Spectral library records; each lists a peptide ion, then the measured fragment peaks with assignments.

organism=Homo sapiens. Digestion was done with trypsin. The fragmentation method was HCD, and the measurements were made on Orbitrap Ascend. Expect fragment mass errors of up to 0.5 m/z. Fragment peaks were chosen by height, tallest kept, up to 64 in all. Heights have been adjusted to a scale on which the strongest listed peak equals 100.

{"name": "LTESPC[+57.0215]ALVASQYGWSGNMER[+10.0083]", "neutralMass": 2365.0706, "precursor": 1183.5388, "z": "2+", "m_z": [185.10, 198.10, 215.03, 230.23, 238.01, 258.15, 326.06, 329.05, 345.07, 414.17, 416.12, 428.17, 442.15, 453.95, 484.18, 485.09, 511.23, 513.18, 515.26, 527.29, 529.28, 541.45, 542.15, 545.12, 612.34, 616.34, 628.28, 658.37, 699.42, 703.40, 723.35, 725.50, 741.38, 759.37, 763.75, 786.51, 808.68, 842.42, 854.42, 872.53, 889.50, 929.98, 946.45, 951.73, 953.62, 957.56, 968.55, 996.26, 1024.67, 1109.43, 1237.57, 1324.64, 1383.69, 1395.70, 1396.50, 1493.76, 1494.73, 1495.52, 1606.79, 1607.82, 1678.89, 1838.98, 1917.68, 1935.92], "height": [18, 6, 5, 6, 6, 21, 6, 19, 7, 5, 8, 11, 33, 5, 7, 6, 7, 13, 6, 7, 15, 15, 6, 7, 8, 16, 18, 7, 8, 28, 7, 6, 7, 8, 6, 5, 5, 6, 13, 7, 16, 7, 34, 9, 6, 7, 15, 7, 5, 34, 19, 52, 5, 100, 6, 6, 85, 5, 7, 32, 19, 10, 5, 33], "label": ["y(1)", "", "", "", "", "", "", "", "", "", "", "y(3)-NH3", "", "", "", "", "", "", "", "", "", "", "", "", "", "y(5)", "", "", "", "y(6)", "", "", "b(7)-H2O", "b(7)", "", "", "", "", "b(8)-H2O", "b(8)", "y(7)", "", "y(8)", "", "b(9)-H2O", "", "y(17)++", "", "b(10)-H2O", "y(9)", "y(10)", "y(11)", "", "y(12)", "y(12) isotope", "", "y(13)", "", "", "y(14)", "y(15)", "y(16)", "", "y(17)"]}
How sure: 99%

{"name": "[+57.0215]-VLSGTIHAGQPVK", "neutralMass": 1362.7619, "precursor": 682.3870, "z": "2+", "m_z": [129.12, 134.02, 141.05, 159.18, 160.02, 169.07, 175.10, 175.99, 178.00, 178.72, 185.19, 194.09, 197.14, 200.97, 209.97, 212.01, 225.02, 238.20, 242.13, 243.07, 249.99, 260.03, 260.97, 270.17, 274.03, 278.02, 291.98, 296.12, 320.09, 339.29, 343.23, 369.24, 412.16, 429.22, 453.12, 454.13, 471.07, 472.05, 482.24, 489.00, 508.52, 528.10, 547.79, 552.21, 569.35, 577.28, 604.25, 629.67, 632.96, 639.46, 646.34, 647.27, 659.99, 664.33, 665.18, 673.47, 736.50, 752.41, 981.48, 982.54, 1007.57, 1021.58, 1094.65, 1207.71], "height": [12, 2, 2, 3, 16, 2, 2, 25, 100, 2, 4, 5, 2, 2, 28, 5, 2, 2, 11, 3, 2, 54, 9, 3, 2, 18, 3, 2, 2, 5, 3, 3, 2, 3, 5, 8, 32, 2, 2, 3, 2, 2, 3, 3, 2, 3, 2, 3, 2, 3, 3, 2, 2, 7, 2, 3, 4, 2, 2, 3, 2, 3, 15, 4], "label": ["a(1) or y(1)-H2O", "", "", "", "", "", "", "", "", "", "", "", "", "", "", "", "", "", "a(2)", "", "", "", "", "b(2)", "", "", "", "", "", "b(3)-H2O", "y(3)", "", "", "", "", "", "y(4)", "y(4) isotope", "", "", "", "", "y(11)++", "", "", "", "", "", "", "", "", "", "", "", "", "p-H2O++", "y(7)", "", "", "", "", "b(10)", "y(11)", "y(12)"]}
How sure: 85%

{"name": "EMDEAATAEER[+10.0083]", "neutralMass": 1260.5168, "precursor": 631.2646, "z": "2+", "m_z": [147.12, 155.07, 167.10, 185.12, 199.01, 201.06, 215.04, 216.14, 217.02, 228.07, 233.11, 234.15, 243.10, 244.01, 245.02, 272.15, 285.10, 297.76, 300.12, 314.17, 316.08, 327.18, 344.12, 358.08, 369.15, 372.17, 373.10, 397.26, 401.08, 403.14, 407.13, 415.87, 422.31, 443.14, 445.10, 452.17, 459.13, 485.38, 487.16, 509.67, 510.72, 514.16, 516.35, 540.41, 545.07, 558.23, 578.88, 582.44, 583.80, 597.26, 613.42, 614.35, 615.38, 668.28, 686.39, 702.30, 739.61, 757.45, 830.52, 868.46, 886.56, 917.56, 919.61, 1001.50], "height": [8, 11, 27, 44, 8, 7, 15, 15, 13, 9, 26, 7, 27, 9, 37, 14, 8, 11, 8, 14, 16, 15, 10, 31, 8, 14, 8, 7, 10, 8, 10, 23, 10, 11, 7, 13, 9, 8, 22, 7, 9, 27, 8, 8, 9, 12, 9, 11, 10, 7, 34, 20, 77, 9, 100, 10, 8, 77, 26, 14, 35, 14, 10, 62], "label": ["", "", "y(1)-H2O", "y(1)", "", "", "", "", "", "", "a(2)", "", "b(2)-H2O", "", "", "", "", "", "", "y(2)", "", "", "", "b(3)-H2O", "", "", "", "", "", "", "", "", "", "y(3)", "", "", "", "", "b(4)-H2O", "", "", "y(4)", "", "", "", "b(5)-H2O", "", "", "", "y(5)-H2O", "", "", "y(5)", "", "y(6)", "", "", "y(7)", "", "y(8)-H2O", "y(8)", "", "", "y(9)"]}
How sure: 99%